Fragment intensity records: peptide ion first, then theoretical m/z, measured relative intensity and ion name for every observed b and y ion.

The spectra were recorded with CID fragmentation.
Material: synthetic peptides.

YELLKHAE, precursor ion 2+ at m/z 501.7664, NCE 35
- 148.060/2 <y1>
- 219.098/11 <y2>
- 242.629/15 <y4++>
- 293.113/73 <b2>
- 324.192/8 <b5++>
- 356.156/51 <y3>
- 392.721/8 <b6++>
- 406.197/25 <b3>
- 420.235/14 <y7++>
- 428.240/36 <b7++>
- 484.251/73 <y4>
- 519.281/6 <b4>
- 597.336/29 <y5>
- 647.376/2 <b5>
- 710.420/100 <y6>
- 784.435/4 <b6>
- 839.462/6 <y7>
- 855.472/7 <b7>

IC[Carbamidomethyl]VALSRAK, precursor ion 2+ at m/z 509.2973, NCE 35
- 147.113/1 <y1>
- 218.150/2 <y2>
- 274.122/43 <b2>
- 287.687/2 <y5++>
- 373.190/23 <b3>
- 374.251/9 <y3>
- 400.726/3 <b7++>
- 436.245/3 <b8++>
- 444.228/15 <b4>
- 452.755/60 <y8++>
- 461.283/29 <y4>
- 557.312/4 <b5>
- 574.367/29 <y5>
- 645.404/73 <y6>
- 744.473/100 <y7>
- 800.445/7 <b7>
- 871.482/12 <b8>
- 904.503/5 <y8>

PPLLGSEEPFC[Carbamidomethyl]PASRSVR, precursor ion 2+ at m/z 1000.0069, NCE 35
- 308.197/8 <b3>
- 361.219/5 <y3>
- 421.281/11 <b4>
- 478.302/6 <b5>
- 540.274/2 <y9++>
- 565.334/6 <b6>
- 588.801/16 <y10++>
- 604.353/4 <y5>
- 653.322/9 <y11++>
- 694.377/35 <b7>
- 717.843/2 <y12++>
- 761.359/4 <y13++>
- 772.442/16 <y7>
- 789.870/14 <y14++>
- 819.901/5 <b15++>
- 823.420/78 <b8>
- 846.412/12 <y15++>
- 863.417/6 <b16++>
- 902.954/63 <y16++>
- 912.951/25 <b17++>
- 920.472/5 <b9>
- 932.473/7 <y8>
- 951.481/49 <y17++>
- 1067.541/7 <b10>
- 1079.542/1 <y9>
- 1176.594/100 <y10>
- 1227.571/13 <b11>
- 1305.637/33 <y11>
- 1395.661/2 <b13>
- 1434.679/2 <y12>
- 1521.711/3 <y13>
- 1578.733/3 <y14>
- 1638.794/6 <b15>
- 1691.817/2 <y15>
- 1824.895/18 <b17>

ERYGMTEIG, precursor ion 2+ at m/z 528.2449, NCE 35
- 189.123/8 <y2>
- 286.151/3 <b2>
- 318.166/1 <y3>
- 419.214/4 <y4>
- 434.187/12 <b7++>
- 463.724/2 <y8++>
- 490.729/100 <b8++>
- 506.236/3 <b4>
- 637.276/7 <b5>
- 738.324/5 <b6>
- 770.339/5 <y7>
- 867.367/38 <b7>